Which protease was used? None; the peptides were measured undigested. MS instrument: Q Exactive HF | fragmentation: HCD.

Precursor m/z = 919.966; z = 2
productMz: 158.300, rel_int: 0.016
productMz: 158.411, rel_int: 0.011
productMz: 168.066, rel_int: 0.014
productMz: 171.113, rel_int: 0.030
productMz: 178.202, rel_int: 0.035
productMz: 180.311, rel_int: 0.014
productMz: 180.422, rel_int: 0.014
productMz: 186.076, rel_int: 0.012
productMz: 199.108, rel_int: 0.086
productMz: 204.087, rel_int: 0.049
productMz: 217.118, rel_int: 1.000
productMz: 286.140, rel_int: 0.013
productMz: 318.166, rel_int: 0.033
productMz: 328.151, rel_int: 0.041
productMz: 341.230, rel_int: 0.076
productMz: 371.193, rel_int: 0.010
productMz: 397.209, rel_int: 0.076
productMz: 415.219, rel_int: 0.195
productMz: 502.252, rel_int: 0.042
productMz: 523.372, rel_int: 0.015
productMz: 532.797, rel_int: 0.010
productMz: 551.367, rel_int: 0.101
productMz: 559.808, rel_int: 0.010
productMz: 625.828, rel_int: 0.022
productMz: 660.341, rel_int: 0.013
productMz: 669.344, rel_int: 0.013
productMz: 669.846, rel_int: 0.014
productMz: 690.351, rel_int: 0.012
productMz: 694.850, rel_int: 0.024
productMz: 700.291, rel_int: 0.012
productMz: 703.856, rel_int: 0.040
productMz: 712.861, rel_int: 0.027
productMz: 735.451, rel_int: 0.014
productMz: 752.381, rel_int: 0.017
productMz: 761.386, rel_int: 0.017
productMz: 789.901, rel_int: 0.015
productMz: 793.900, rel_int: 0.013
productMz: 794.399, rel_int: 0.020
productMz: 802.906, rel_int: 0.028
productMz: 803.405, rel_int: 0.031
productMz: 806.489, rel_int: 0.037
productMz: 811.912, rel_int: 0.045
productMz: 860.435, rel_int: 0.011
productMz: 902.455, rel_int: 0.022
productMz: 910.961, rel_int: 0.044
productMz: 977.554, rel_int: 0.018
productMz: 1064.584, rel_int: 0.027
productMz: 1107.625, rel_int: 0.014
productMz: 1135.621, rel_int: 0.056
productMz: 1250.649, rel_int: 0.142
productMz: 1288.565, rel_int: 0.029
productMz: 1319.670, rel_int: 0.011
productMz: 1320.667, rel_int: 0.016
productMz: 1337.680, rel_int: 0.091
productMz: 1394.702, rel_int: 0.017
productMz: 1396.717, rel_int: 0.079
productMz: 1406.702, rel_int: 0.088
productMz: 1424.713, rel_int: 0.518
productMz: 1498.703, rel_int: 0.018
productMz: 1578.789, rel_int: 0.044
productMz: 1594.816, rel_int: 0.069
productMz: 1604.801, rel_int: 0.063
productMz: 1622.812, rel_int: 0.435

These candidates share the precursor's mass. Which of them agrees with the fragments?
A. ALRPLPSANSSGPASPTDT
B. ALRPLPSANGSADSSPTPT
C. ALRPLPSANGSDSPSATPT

B, namely ALRPLPSANGSADSSPTPT.

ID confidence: confident, 99%
Labelled peaks: 217.118: y2, 1424.713: b15, 1622.812: b17, 415.219: y4, 1250.649: b13, 551.367: b5, 1337.680: b14, 1406.702: b15-H2O, 199.108: y2-H2O, 1396.717: a15, 397.209: y4-H2O, 341.230: b3, 1594.816: a17, 1604.801: b17-H2O, 1135.621: b12, 811.912: b17^2+, 910.961: prec-H2O^2+, 502.252: y5, 703.856: b15-H2O^2+, 806.489: b8, 318.166: y3, 803.405: b17-NH3^2+, 1288.565: y14, 802.906: b17-H2O^2+, 1064.584: b11, 712.861: b15^2+, 625.828: b13^2+, 1498.703: y16, 977.554: b10, 761.386: b16^2+, 752.381: b16-H2O^2+, 1320.667: b14-H2O M+1, 523.372: a5, 669.846: b14^2+ M+1, 735.451: b7, 1107.625: a12, 660.341: b14-H2O^2+, 286.140: int SPT, 669.344: b14^2+, 1319.670: b14-H2O, 860.435: b18^2+, 532.797: b11^2+